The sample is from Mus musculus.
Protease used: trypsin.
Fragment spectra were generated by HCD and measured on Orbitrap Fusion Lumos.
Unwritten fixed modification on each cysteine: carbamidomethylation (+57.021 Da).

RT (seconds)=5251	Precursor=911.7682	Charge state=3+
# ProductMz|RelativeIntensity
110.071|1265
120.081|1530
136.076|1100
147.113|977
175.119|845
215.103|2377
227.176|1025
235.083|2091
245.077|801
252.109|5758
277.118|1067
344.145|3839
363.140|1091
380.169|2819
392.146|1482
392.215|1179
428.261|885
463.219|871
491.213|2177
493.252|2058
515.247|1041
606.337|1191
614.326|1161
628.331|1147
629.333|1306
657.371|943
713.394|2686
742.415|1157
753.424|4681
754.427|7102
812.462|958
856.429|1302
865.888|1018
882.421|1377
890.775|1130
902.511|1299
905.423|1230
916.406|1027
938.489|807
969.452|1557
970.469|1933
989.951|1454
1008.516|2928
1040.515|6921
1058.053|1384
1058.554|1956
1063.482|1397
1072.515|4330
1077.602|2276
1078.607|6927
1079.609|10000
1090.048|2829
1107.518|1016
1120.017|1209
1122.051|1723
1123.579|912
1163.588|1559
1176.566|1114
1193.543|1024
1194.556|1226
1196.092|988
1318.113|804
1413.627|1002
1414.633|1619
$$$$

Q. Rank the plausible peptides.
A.
* VDEFVGM(+15.99)LDM(+15.99)IRGDSSHVVGEGVPR [0.99]

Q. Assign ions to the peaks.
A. 175.119 -> y1 +R, 428.261 -> y4 +GVP, 614.326 -> y6 +GE, 713.394 -> y7 +V, 812.462 -> y8 +V, 1123.579 -> y11 +SSH, 856.429 -> y16²⁺, 1072.515 -> y20²⁺, 1122.051 -> y21²⁺ +V, 215.103 -> b2 +VD, 344.145 -> b3 +E, 491.213 -> b4 +F, 905.423 -> y17-NH3²⁺, 1040.515 -> y20-CH4SO²⁺, 1090.048 -> y21-CH4SO²⁺, 463.219 -> a4, 392.146 -> internal DEF, 110.071 -> immonium H, 120.081 -> immonium F

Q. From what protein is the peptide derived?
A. Biogenesis of lysosome-related organelles complex 1 subunit 4 (Bloc1s4, Q8VED2), residues 95 to 119.

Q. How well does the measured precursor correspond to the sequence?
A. Theoretical m/z 911.7705; mass error -2.6 ppm.

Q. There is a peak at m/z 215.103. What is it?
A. The peak at m/z 215.103 belongs to b2, i.e. the first 2 residues (VD), charge 1+.